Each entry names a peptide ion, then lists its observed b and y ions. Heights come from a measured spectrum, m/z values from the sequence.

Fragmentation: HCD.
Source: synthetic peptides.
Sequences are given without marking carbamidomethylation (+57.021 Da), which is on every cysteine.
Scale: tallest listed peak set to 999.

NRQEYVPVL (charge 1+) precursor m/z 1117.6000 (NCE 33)
271.151 637 [b2]
328.223 406 [y3]
528.253 693 [b4]
691.316 609 [b5]
790.384 999 [b6]

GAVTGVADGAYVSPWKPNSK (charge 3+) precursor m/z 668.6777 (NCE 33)
129.066 99 [b2]
147.113 168 [y1]
228.134 321 [b3]
234.145 126 [y2]
329.182 278 [b4]
348.188 58 [y3]
386.203 158 [b5]
428.737 89 [y7++]
445.241 999 [y4]
472.253 71 [y8++]
485.272 55 [b6]
521.788 41 [y9++]
556.309 48 [b7]
573.336 199 [y5]
603.319 74 [y10++]
667.349 238 [y12++]
724.862 136 [y13++]
759.415 110 [y6]
760.381 385 [y14++]
809.915 71 [y15++]
838.426 344 [y16++]
856.468 529 [y7]
888.949 169 [y17++]
943.500 684 [y8]
1042.568 285 [y9]
1205.631 222 [y10]
1333.690 93 [y12]
1448.717 87 [y13]

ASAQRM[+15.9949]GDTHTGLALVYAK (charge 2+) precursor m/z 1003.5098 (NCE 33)
147.113 61 [y1]
218.150 136 [y2]
381.213 462 [y3]
480.282 194 [y4]
514.273 59 [b5]
536.235 49 [b10++]
586.759 73 [b11++]
593.366 144 [y5]
615.270 288 [b12++]
664.403 68 [y6]
671.812 367 [b13++]
707.331 999 [b14++]
763.873 552 [b15++]
813.407 404 [b16++]
833.357 318 [b8]
834.508 61 [y8]
894.939 154 [b17++]
1071.464 59 [b10]
1173.663 128 [y11]

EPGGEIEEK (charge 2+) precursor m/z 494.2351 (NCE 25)
147.113 271 [y1]
227.103 18 [b2]
276.155 409 [y2]
284.124 2 [b3]
324.166 39 [y5++]
341.146 7 [b4]
352.677 54 [y6++]
381.187 491 [y7++]
405.198 603 [y3]
429.714 261 [y8++]
470.188 2 [b5]
518.282 880 [y4]
583.272 5 [b6]
647.325 248 [y5]
704.346 118 [y6]
712.315 12 [b7]
761.368 999 [y7]
841.357 3 [b8]
858.420 8 [y8]

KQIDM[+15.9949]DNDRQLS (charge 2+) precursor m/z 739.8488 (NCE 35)
106.050 206 [y1]
257.161 566 [b2]
370.245 541 [b3]
485.272 425 [b4]
488.706 66 [b8++]
503.294 851 [y4]
566.756 115 [b9++]
618.321 183 [y5]
630.786 217 [b10++]
687.328 213 [b11++]
732.363 999 [y6]
847.390 419 [y7]
976.404 161 [b8]
994.426 351 [y8]
1109.453 485 [y9]
1222.537 380 [y10]
1350.595 129 [y11]